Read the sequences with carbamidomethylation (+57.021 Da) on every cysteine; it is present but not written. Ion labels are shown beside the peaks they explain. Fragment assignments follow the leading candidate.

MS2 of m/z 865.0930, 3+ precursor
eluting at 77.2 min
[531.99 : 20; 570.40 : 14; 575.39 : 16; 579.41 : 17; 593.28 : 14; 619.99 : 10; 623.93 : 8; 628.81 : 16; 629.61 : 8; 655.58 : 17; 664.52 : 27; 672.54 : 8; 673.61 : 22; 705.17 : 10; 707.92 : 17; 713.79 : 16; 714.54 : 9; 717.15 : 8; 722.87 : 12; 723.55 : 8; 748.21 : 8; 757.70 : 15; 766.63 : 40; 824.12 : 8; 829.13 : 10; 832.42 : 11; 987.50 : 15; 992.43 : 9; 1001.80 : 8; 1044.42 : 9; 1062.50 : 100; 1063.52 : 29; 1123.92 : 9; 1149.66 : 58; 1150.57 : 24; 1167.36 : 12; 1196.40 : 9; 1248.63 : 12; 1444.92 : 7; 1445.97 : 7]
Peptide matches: no confident match
Precursor neutral mass: 2592.257 Da

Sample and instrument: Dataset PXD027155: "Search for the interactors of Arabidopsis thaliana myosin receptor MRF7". The sample originates from Arabidopsis thaliana. Peptides were produced with trypsin as the protease. Instrument: LTQ Orbitrap Velos; fragmentation: CID. MS2 resolution: low (0.5 m/z tolerance).